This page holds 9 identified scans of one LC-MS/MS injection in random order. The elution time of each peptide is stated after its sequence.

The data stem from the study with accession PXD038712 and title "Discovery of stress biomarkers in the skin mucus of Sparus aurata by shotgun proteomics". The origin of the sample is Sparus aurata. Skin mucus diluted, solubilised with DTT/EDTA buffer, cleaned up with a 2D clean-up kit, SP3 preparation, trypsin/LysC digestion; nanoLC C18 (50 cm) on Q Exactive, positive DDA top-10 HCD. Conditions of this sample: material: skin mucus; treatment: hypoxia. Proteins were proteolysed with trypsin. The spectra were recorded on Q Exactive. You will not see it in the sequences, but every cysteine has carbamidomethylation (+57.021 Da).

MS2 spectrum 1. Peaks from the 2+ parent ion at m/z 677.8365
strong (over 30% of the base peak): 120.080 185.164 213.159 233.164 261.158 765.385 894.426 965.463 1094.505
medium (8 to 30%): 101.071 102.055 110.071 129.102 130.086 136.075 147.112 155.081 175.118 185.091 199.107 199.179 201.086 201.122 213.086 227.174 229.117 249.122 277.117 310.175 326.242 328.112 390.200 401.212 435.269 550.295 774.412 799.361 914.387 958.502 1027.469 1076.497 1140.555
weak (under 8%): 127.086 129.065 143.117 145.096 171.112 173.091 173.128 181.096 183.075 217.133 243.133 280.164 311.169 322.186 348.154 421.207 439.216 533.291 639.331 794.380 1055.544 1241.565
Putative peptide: LFEAESQDLFR (confident, 99%)
Peak labels:
101.071 Q immonium
102.055 E immonium
120.080 F immonium
173.091 internal EA-28
175.118 y1
183.075 internal EA-18
201.086 internal EA
201.122 internal DL-28
229.117 internal DL
233.164 a2
249.122 internal FE-28
261.158 b2
277.117 internal FE
322.186 y2
348.154 internal FEA
390.200 b3
435.269 y3
550.295 y4
765.385 y6
894.426 y7
965.463 y8
1076.497 y9-18
1094.505 y9
1241.565 y10
Looks chimeric with: IVLLDCSLEYK (2+), giving y1 147.112, b2 213.159, y2 310.175, b3 326.242, y3 439.216, y5 639.331, y6 799.361, y7 914.387, y8 1027.469, y9 1140.555
tR = 105.8 min

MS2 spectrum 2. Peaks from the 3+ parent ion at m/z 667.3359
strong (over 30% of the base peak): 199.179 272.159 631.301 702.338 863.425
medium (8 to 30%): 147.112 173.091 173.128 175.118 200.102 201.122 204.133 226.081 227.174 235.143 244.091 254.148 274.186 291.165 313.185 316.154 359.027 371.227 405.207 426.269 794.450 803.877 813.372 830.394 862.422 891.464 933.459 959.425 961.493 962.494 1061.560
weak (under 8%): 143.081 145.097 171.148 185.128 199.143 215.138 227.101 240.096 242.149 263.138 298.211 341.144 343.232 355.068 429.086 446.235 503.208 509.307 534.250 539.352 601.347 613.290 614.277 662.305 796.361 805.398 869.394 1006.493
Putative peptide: ILAQLTGTENEQAPENSGK (confident, 99%)
Peak labels:
147.112 y1
199.179 a2
204.133 y2
227.174 b2
254.148 internal LTG-18
272.159 internal LTG
291.165 y3
298.211 b3
313.185 internal LAQ
316.154 y6^2+
341.144 internal PEN
405.207 y4
426.269 b4
534.250 y5
539.352 b5
613.290 y6-18
614.277 y6-17
631.301 y6
702.338 y7
813.372 y8-17
830.394 y8
tR = 61.7 min

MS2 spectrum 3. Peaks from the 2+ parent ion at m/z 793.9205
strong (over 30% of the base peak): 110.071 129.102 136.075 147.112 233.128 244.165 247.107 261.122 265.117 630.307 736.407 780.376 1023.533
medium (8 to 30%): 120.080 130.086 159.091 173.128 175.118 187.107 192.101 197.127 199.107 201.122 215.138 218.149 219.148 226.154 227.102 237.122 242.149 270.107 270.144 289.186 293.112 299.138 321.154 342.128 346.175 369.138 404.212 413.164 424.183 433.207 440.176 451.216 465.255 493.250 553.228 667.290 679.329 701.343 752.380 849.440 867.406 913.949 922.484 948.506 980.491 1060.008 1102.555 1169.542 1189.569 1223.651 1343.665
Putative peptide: YTVSITWGGQHIPK (confident, 99%)
Peak labels:
110.071 H immonium
129.102 y1-18
130.086 y1-17
136.075 Y immonium
147.112 y1
159.091 W immonium
226.154 y2-18
237.122 a2
244.165 y2
247.107 b2-18
265.117 b2
346.175 b3-18
433.207 b4-18
451.216 b4
736.407 y7
922.484 y8
1023.533 y9
1223.651 y11
1343.665 b12
tR = 89.9 min

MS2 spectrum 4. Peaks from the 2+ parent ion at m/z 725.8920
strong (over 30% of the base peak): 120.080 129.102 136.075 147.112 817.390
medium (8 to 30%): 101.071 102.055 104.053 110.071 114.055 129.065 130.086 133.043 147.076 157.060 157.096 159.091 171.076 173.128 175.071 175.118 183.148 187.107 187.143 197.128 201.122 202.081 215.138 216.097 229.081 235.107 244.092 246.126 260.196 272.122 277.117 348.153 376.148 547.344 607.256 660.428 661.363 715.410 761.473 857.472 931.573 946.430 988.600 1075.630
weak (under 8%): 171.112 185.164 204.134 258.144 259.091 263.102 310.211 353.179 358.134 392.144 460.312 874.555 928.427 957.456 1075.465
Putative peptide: SSSNSGGLTISSLLK (confident, 99%)
Peak labels:
129.102 y1-18
130.086 y1-17
147.076 a2
147.112 y1
157.060 b2-18
175.071 b2
202.081 internal SGG
244.092 b3-18
260.196 y2
358.134 b4-18
376.148 b4
460.312 y4
547.344 y5
660.428 y6
761.473 y7
874.555 y8
931.573 y9
988.600 y10
1075.630 y11
tR = 102.5 min

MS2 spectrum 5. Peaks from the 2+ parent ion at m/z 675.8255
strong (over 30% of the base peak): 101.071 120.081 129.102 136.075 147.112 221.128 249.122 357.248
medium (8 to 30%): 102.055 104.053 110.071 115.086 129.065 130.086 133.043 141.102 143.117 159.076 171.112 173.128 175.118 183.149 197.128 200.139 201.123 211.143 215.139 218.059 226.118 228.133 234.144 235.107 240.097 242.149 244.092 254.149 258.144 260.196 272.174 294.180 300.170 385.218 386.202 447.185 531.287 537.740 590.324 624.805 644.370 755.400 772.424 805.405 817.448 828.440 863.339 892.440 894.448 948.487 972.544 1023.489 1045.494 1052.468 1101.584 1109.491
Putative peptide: AGLGCSTEAM[+15.9949]PIK (confident, 99%)
Peak labels:
101.071 a2
102.055 E immonium
104.053 M immonium
129.065 b2
129.102 y1-18
130.086 y1-17
133.043 C(cam) immonium
147.112 y1
228.133 internal GLG
242.149 b3
260.196 y2
357.248 y3
805.405 y7
828.440 y8-64
892.440 y8
1045.494 y10-64
1052.468 y9
1109.491 y10
tR = 57.2 min

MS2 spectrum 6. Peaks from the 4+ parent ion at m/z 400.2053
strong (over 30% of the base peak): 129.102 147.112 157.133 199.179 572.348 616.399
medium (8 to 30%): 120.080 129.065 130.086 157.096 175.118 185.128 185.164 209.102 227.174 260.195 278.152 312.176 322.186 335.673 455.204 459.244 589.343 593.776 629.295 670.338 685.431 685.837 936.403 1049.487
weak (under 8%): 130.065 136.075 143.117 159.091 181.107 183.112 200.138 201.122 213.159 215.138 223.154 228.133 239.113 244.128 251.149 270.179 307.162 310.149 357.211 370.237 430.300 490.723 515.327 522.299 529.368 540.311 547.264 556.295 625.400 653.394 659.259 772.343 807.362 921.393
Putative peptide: AGVLAHLEEERDMK (confident, 99%)
Peak labels:
129.065 b2
129.102 y1-18
130.086 y1-17
147.112 y1
200.138 a3
228.133 b3
278.152 y2
593.776 y9^2+
629.295 y10^2+
685.837 y11^2+
807.362 y6
936.403 y7
1049.487 y8
tR = 64.6 min

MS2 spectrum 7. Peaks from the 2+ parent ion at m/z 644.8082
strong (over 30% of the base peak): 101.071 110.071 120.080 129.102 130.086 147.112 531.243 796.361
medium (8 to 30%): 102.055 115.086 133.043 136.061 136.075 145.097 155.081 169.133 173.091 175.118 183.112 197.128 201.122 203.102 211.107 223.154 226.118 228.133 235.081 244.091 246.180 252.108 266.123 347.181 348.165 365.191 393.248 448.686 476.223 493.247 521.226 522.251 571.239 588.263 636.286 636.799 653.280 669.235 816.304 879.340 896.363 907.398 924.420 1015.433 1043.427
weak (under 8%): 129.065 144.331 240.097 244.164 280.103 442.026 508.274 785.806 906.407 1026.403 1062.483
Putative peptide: LNHQCGADFVK (confident, 99%)
Peak labels:
101.071 Q immonium
110.071 H immonium
120.080 F immonium
129.065 internal GA
129.102 y1-18
130.086 y1-17
133.043 C(cam) immonium
147.112 y1
211.107 b2-17
228.133 b2
244.091 internal GAD
246.180 y2
252.108 internal NH
266.123 internal HQ
347.181 b3-18
348.165 b3-17
365.191 b3
393.248 y3
448.686 b8^2+
476.223 b4-17
493.247 b4
508.274 y4
531.243 y9^2+
588.263 y10^2+
636.286 p-17^2+
653.280 b5
796.361 y7
879.340 b8-17
896.363 b8
906.407 y8-18
907.398 y8-17
924.420 y8
1015.433 a9
1026.403 b9-17
1043.427 b9
tR = 27.6 min

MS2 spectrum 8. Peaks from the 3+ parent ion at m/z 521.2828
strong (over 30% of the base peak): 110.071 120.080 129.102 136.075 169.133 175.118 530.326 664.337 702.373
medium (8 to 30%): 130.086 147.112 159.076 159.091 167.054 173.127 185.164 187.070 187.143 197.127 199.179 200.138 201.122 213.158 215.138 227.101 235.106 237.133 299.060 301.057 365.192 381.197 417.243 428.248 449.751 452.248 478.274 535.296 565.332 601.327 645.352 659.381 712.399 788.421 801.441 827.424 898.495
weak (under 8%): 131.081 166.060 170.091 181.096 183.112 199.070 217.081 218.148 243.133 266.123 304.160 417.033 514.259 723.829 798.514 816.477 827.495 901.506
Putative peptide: VHQLGEPVGDLLER (confident, 99%)
Peak labels:
110.071 H immonium
175.118 y1
237.133 b2
304.160 y2
365.192 b3
381.197 b7^2+
417.243 y3
449.751 y8^2+
478.274 b4
530.326 y4
535.296 b5
645.352 y5
664.337 b6
702.373 y6
801.441 y7
898.495 y8
tR = 85.1 min

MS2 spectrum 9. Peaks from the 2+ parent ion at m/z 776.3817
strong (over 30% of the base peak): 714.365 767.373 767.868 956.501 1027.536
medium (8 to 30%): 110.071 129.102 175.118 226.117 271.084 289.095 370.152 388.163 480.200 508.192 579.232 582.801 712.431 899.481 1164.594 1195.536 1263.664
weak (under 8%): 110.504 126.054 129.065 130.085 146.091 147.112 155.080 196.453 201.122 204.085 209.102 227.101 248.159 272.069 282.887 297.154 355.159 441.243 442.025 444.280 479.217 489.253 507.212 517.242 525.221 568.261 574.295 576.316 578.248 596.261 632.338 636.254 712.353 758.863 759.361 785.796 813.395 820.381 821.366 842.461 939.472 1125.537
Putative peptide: QCVHAGGKPQQWR (confident, 99%)
Peak labels:
110.071 H immonium
129.065 internal AG
175.118 y1
209.102 internal HA
226.117 internal PQ
271.084 b2-18
272.069 b2-17
289.095 b2
370.152 b3-18
388.163 b3
489.253 y3
507.212 b4-18
508.192 b4-17
525.221 b4
568.261 a5
578.248 b5-18
579.232 b5-17
582.801 y10^2+
596.261 b5
632.338 y11^2+
636.254 b6-17
712.353 y12^2+
714.365 y5
767.373 p-18^2+
767.868 p-17^2+
820.381 b8-18
821.366 b8-17
842.461 y6
899.481 y7
939.472 y8-17
956.501 y8
1027.536 y9
1164.594 y10
1263.664 y11
tR = 29.0 min